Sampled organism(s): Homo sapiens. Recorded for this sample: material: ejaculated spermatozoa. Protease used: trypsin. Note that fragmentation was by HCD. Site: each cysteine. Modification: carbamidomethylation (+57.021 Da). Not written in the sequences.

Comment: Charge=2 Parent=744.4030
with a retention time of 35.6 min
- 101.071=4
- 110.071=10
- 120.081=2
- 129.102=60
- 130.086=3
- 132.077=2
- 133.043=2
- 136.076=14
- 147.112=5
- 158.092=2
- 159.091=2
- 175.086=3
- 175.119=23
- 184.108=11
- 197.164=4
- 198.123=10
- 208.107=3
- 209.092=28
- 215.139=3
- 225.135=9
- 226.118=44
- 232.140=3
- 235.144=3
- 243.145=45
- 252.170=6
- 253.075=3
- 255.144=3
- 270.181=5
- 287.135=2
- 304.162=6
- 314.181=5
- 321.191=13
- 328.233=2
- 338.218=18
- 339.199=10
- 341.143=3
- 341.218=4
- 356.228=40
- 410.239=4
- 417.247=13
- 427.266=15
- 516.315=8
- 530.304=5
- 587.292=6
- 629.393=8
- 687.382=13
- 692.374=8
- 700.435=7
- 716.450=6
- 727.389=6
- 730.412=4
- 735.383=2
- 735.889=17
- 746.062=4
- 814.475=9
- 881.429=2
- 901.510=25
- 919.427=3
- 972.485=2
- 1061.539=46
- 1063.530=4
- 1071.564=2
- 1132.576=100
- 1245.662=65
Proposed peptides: {"NKLACSNALVLER": "99%"}
PTMs: only the fixed ones
Monoisotopic mass: 1486.7926 Da
Precursor mass error: -0.8 ppm
Protein's organism: Homo sapiens
Measured neutral mass: 1486.791 Da
Order not shown by the fragments: none
Peaks accounted for: 175.119 y1, 304.162 y2, 417.247 y3, 516.315 y4, 629.393 y5, 700.435 y6, 814.475 y7, 901.510 y8, 1061.539 y9, 1132.576 y10, 1245.662 y11, 687.382 y12 2+, 243.145 b2, 356.228 b3, 427.266 b4, 587.292 b5, 972.485 b9, 1071.564 b10, 158.092 y1-NH3, 287.135 y2-NH3, 225.135 b2-H2O, 226.118 b2-NH3, 338.218 b3-H2O, 339.199 b3-NH3, 410.239 b4-NH3, 328.233 a3, 735.889 parent-NH3 2+, 133.043 imm. C(cam)